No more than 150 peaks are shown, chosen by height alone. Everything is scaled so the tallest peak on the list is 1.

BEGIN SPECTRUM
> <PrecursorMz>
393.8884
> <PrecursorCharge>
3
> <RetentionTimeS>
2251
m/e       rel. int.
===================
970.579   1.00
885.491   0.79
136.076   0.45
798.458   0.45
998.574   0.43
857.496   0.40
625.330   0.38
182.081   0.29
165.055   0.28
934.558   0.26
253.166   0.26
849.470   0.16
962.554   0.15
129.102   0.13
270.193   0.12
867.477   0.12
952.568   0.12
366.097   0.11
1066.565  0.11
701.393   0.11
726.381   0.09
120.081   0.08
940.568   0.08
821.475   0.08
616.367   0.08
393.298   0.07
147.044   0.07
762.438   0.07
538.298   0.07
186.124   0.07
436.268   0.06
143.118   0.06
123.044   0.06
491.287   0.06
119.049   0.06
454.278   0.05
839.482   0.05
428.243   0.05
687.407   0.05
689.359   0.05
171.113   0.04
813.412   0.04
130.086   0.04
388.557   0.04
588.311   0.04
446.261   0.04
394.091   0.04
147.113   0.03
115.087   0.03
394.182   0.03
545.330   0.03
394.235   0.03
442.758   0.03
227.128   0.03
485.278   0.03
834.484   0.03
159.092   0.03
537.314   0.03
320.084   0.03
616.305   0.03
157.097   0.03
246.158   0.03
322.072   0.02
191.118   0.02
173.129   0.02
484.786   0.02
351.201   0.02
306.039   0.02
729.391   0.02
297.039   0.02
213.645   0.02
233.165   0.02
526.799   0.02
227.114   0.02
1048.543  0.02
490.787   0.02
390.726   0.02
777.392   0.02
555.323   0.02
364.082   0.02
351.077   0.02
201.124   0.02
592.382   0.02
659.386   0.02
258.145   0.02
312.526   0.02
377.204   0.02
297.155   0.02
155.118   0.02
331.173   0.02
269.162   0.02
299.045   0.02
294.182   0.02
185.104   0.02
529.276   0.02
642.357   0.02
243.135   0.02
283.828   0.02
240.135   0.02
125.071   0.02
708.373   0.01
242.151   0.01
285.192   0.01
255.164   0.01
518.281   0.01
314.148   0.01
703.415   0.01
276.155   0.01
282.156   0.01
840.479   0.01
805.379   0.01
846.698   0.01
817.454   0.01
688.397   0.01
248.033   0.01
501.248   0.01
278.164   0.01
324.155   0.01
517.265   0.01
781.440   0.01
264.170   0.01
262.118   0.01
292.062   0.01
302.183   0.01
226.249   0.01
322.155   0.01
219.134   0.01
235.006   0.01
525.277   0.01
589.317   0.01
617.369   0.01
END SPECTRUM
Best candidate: LRPSTSRSLY
Confidence: very high
Modified residues: none; Molecular formula: C51H86N16O16; Explained intensity: 58%; Cleavages seen: 9 of 9; Protein: Vimentin (VIM, P08670); Location: 44-53; Residues the ladder does not order: none
Labelled peaks: a9+ = 970.579, b8+ = 885.491, immonium Y = 136.076, b7+ = 798.458, b9+ = 998.574, a8+ = 857.496, y5+ = 625.330, y1+ = 182.081, b2-NH3+ = 253.166, b2+ = 270.193, b8-H2O+ = 867.477, y9+ = 1066.565, y6+ = 726.381, y4+ = 538.298, b4-H2O+ = 436.268, b4+ = 454.278, y7+ = 813.412, b5-H2O+ = 537.314, int(PSTSRS) = 616.305, int(SL-CO) = 173.129, b9-H2O++ = 490.787, b7-H2O++ = 390.726, b5+ = 555.323, int(SL) = 201.124, int(SRS) = 331.173, b5-H2O++ = 269.162, int(PSTSR) = 529.276, b6+ = 642.357, y6-H2O+ = 708.373, b5++ = 278.164, y9-NH3++ = 525.277

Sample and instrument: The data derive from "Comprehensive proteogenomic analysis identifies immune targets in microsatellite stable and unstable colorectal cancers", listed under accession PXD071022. The sample was sourced from Homo sapiens. Sample details: material: primary tumor tissue (colon); clinical group: gastrointestinal stromal tumor; extract: HLA class I peptides (W6/32 immunoprecipitation). Sample preparation did not include digestion with a protease. These spectra were measured on Orbitrap Ascend.